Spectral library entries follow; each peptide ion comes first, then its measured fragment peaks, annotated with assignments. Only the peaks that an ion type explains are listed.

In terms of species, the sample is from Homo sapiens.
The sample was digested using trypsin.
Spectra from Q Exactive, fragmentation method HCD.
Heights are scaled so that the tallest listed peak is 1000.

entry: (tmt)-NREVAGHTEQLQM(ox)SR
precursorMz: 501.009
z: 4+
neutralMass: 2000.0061
mz: [856.486, 843.433, 778.393, 714.390, 650.329, 612.323, 603.315, 586.332, 547.799, 538.795, 537.245, 497.276, 473.247, 428.745, 409.187, 408.550, 400.235, 365.535, 356.205, 345.188, 331.852, 315.182, 262.150, 245.125, 230.171, 175.119, 158.092]
intensity: [207, 102, 40, 240, 107, 318, 120, 315, 47, 122, 134, 425, 357, 1000, 90, 107, 112, 231, 68, 266, 203, 47, 83, 45, 205, 415, 115]
ion: ["b(6)+", "y(7)-CH4SO+", "y(6)+", "y(6)-CH4SO+", "y(5)+", "b(9)++", "b(9)-H2O++", "y(5)-CH4SO+", "b(8)++", "b(8)-H2O++", "y(4)+", "b(7)++", "y(4)-CH4SO+", "b(6)++", "y(3)+", "b(9)+++", "b(5)++", "b(8)+++", "b(4)-NH3++", "y(3)-CH4SO+", "b(7)+++", "b(3)++", "y(2)+", "y(2)-NH3+", "whole tag", "y(1)+", "y(1)-NH3+"]
How sure: 99%

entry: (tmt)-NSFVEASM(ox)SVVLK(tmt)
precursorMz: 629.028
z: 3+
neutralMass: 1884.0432
mz: [964.492, 877.464, 857.566, 806.425, 778.432, 756.521, 687.495, 677.383, 649.386, 588.428, 578.314, 560.301, 550.314, 489.360, 431.246, 403.250, 376.276, 344.213, 230.170, 120.081]
intensity: [82, 212, 27, 487, 31, 36, 79, 368, 64, 707, 519, 30, 64, 1000, 232, 27, 845, 98, 772, 121]
ion: ["b(7)+", "b(6)+", "y(6)-CH4SO+", "b(5)+", "a(5)+", "y(5)-H2O+", "y(4)+", "b(4)+", "a(4)+", "y(3)+", "b(3)+", "b(3)-H2O+", "a(3)+", "y(2)+", "b(2)+", "a(2)+", "y(1)+", "b(1)+", "whole tag", "imm(F)"]
How sure: 90%

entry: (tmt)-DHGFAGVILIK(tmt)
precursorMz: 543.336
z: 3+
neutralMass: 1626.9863
mz: [913.468, 885.473, 814.404, 757.381, 729.385, 715.526, 686.346, 658.348, 602.443, 539.278, 489.360, 482.256, 457.238, 454.261, 407.705, 398.701, 379.194, 376.275, 345.197, 343.676, 270.142, 241.631, 230.170, 227.175, 199.181, 120.081]
intensity: [212, 126, 440, 121, 25, 171, 156, 86, 472, 433, 812, 94, 61, 56, 825, 27, 485, 1000, 144, 553, 438, 241, 509, 28, 84, 440]
ion: ["b(7)+", "a(7)+", "b(6)+", "b(5)+", "a(5)+", "y(4)+", "b(4)+", "a(4)+", "y(3)+", "b(3)+", "y(2)+", "b(2)+", "b(7)++", "a(2)+", "b(6)++", "b(6)-H2O++", "b(5)++", "y(1)+", "b(1)+", "b(4)++", "b(3)++", "b(2)++", "whole tag", "IL internal", "IL-CO internal", "imm(F)"]
How sure: 99%